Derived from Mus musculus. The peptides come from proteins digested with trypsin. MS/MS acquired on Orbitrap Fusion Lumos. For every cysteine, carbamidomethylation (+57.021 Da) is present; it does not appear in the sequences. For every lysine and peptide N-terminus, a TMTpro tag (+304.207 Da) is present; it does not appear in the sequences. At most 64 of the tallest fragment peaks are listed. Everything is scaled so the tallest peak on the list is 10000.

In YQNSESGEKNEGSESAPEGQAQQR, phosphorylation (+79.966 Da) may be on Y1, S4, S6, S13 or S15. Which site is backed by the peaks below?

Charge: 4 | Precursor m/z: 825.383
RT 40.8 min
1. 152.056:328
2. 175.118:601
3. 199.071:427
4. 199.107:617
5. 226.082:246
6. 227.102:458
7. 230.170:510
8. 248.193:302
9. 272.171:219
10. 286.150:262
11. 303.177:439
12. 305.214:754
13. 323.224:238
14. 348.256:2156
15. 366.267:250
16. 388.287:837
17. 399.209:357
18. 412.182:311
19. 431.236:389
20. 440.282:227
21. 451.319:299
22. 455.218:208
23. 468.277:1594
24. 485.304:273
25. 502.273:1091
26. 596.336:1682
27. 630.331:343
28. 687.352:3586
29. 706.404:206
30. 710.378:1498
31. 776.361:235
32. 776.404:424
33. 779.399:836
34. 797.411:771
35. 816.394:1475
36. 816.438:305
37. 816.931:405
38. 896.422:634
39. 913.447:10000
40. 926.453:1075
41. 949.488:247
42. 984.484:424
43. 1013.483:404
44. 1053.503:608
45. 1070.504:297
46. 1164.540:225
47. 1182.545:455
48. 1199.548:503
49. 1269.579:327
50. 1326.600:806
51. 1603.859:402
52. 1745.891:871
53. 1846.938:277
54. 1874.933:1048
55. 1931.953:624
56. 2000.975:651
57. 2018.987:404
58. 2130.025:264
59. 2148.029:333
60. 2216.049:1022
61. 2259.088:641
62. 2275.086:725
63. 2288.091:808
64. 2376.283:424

The ions b13 at 2018.987 and b14 at 2148.029 fit S15 and not S13. What is seen for b10 at 1745.891, b11 at 1874.933 and b12 at 1931.953 fits S15 and does not fit S6. The modification must be on S15, not on S4, to fit b5 at 926.453, b10 at 1745.891 and b11 at 1874.933. It sits on S15: YQNSESGEKNEGSES[Phospho]APEGQAQQR.

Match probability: 0.95
Interpreted peaks:
913.45: y8
687.35: y6
596.34: b2
468.28: b1
710.38: b3
816.39: y7
502.27: y4
926.45: b5
1874.93: b11
1745.89: b10
779.40: b4-H2O
2288.09: b16-H3PO4
1326.60: y13-H3PO4
797.41: b4
305.21: intact tag
2275.09: y19-H3PO4
2000.98: b13-H2O
896.42: y8-NH3
1931.95: b12
199.11: PE-CO internal
1053.50: y10-H3PO4
175.12: y1
1199.55: b8
227.10: PE internal
303.18: y2
984.48: y9
2018.99: b13
1013.48: b6
431.24: y3
630.33: y5
2148.03: b14
1269.58: y12-H3PO4
412.18: PEGQ internal
1070.50: b7
1846.94: a11
2130.03: b14-H2O
286.15: y2-NH3
440.28: a1
706.40: SGEK internal